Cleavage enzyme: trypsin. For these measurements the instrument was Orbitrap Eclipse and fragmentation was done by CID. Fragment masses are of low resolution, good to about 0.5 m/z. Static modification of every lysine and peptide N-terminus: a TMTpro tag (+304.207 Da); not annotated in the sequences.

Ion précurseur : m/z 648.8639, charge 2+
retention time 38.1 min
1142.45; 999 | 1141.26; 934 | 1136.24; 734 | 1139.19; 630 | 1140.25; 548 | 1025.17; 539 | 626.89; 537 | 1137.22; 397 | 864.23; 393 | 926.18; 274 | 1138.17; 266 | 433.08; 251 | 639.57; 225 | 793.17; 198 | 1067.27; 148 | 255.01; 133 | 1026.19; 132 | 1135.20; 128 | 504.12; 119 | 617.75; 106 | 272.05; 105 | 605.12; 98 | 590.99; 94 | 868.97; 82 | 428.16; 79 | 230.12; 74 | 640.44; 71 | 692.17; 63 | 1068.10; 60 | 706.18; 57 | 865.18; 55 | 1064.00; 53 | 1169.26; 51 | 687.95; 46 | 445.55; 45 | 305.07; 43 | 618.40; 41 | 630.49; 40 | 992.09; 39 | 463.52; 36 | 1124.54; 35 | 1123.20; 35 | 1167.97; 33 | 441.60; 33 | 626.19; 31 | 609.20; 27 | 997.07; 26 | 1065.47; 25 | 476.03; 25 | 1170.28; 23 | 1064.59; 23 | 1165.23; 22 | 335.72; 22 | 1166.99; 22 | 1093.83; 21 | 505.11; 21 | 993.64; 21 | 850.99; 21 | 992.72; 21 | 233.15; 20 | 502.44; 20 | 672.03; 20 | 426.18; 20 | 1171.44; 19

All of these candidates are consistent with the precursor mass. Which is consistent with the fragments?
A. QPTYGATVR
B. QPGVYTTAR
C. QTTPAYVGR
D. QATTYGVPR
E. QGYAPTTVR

D, i.e. QATTYGVPR. Matched fragment ions of the b and y series: 3 for A, 2 for B, 3 for C, 13 for D and 3 for E.

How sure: 99%
Marked peaks:
mz,ion
272.05,y2
428.16,y4
590.99,y5
692.17,y6
793.17,y7
864.23,y8
433.08,b1
504.12,b2
605.12,b3
706.18,b4
926.18,b6
1025.17,b7
255.01,y2-NH3
476.03,a2
639.57,prec-H2O^2
505.11,b2+i
865.18,y8+i
1026.19,b7+i